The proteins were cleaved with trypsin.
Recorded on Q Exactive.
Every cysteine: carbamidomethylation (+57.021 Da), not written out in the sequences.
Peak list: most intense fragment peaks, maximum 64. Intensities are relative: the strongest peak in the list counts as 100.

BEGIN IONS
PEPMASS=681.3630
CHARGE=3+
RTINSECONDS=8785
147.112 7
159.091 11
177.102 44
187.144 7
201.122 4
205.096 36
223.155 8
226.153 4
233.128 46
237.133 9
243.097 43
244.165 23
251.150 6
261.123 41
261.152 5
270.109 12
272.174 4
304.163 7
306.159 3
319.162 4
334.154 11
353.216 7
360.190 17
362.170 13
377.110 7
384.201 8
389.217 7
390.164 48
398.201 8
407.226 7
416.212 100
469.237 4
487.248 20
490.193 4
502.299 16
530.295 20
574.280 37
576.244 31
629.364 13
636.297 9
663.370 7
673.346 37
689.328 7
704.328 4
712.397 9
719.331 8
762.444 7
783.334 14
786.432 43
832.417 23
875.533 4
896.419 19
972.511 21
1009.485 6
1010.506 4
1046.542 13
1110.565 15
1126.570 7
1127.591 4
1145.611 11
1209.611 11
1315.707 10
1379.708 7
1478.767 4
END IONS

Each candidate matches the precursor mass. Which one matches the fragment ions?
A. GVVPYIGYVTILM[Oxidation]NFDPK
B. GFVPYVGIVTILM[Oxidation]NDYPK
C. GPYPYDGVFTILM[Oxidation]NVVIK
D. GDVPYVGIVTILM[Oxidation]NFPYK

Selected: B, GFVPYVGIVTILM[Oxidation]NDYPK.

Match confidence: 99%
Fragment assignments:
y1 147.112
a2 177.102
b2 205.096
y2-H2O 226.153
y2 244.165
b3 304.163
internal-VPY 360.190
internal-M[Oxidation]ND 377.110
y3-H2O 389.217
y3 407.226
internal-LM[Oxidation]ND 490.193
internal-PYVGI 530.295
internal-PYVGIV 629.364
y5 636.297
y6-CH4SO 719.331
y6 783.334
y7-CH4SO 832.417
y7 896.419
y8 1009.485
y9-CH4SO 1046.542
y9 1110.565
y10-CH4SO 1145.611
y10 1209.611
y12 1379.708
y13 1478.767